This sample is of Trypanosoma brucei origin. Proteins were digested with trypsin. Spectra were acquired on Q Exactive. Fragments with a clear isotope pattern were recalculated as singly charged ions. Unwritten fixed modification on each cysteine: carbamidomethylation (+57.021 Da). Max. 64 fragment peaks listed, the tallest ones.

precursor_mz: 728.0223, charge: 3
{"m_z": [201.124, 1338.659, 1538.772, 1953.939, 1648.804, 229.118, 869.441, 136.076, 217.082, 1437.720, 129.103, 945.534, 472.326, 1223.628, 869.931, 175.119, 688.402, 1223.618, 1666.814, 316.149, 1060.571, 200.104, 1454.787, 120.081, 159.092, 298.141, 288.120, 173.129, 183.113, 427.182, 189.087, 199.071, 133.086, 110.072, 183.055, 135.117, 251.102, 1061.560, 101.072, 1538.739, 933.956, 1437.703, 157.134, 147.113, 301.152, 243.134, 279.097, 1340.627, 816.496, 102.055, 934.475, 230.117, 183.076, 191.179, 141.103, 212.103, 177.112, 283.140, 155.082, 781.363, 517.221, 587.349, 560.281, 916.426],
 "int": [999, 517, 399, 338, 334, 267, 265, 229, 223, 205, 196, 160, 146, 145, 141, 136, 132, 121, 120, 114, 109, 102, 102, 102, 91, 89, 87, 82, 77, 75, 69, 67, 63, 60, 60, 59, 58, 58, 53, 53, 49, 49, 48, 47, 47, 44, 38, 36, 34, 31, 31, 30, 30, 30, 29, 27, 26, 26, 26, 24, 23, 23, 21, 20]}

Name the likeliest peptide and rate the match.
DLSEAQTVDYDEKTDALLR, 0.99

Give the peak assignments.
ion	m/z
Q immonium	101.07
E immonium	102.06
Y immonium	136.08
y1+	175.12
SE-CO internal	189.09
SE-H2O internal	199.07
AQ internal	200.10
a2+	201.12
SE internal	217.08
b2+	229.12
DY-CO internal	251.10
DY internal	279.10
AQT-H2O internal	283.14
SEA internal	288.12
b3-H2O+	298.14
AQT internal	301.15
b3+	316.15
b4-H2O+	427.18
y4+	472.33
y5+	587.35
y6+	688.40
y7+	816.50
y15++	869.44
y16++	933.96
y8+	945.53
y9+	1060.57
y10+	1223.63
y11+	1338.66
y12+	1437.72
y13+	1538.77
y14-H2O+	1648.80
y14+	1666.81
y17+	1953.94